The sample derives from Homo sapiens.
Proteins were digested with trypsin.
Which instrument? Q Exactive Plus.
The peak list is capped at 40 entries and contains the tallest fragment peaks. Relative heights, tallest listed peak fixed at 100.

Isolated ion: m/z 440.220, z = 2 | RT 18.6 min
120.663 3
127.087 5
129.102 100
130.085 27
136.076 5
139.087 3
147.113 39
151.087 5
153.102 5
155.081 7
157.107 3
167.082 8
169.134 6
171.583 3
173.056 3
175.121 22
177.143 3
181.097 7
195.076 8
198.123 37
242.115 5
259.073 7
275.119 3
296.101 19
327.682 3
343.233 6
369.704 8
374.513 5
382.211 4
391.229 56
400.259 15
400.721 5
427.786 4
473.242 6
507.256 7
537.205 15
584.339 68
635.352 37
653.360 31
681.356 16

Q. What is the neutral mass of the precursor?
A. Taking the proton mass 1.00728 off the m/z and then multiplying by 2 gives 878.425 Da.

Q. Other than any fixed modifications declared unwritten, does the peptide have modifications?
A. Yes, the peptide has phosphorylation on S2.

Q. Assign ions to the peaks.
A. y1 +K 147.11, y3 +PV 343.23, y4 +G 400.26, y6 +PS 584.34, b2 +KS[Phospho] 296.10, b5 +PSG 537.21, y1-H2O 129.10, y1-NH3 130.09, y7-H3PO4 653.36, b2-H3PO4 198.12, b4-H3PO4 382.21, b7-H3PO4 635.35, precursor-H3PO4++ 391.23, internal GP-CO 127.09, internal GP 155.08, internal PSG 242.12

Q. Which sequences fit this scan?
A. KS[Phospho]PSGPVK (99%)

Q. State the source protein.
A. Ashwin (C2orf49, Q9BVC5), residues 181 to 188.

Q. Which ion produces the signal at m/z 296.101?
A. m/z 296.101 is due to b2, that is, the first 2 residues (KS), charge 1+.

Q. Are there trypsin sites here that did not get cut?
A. Total missed: 1 (after K1).

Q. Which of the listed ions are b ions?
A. b2 and b5.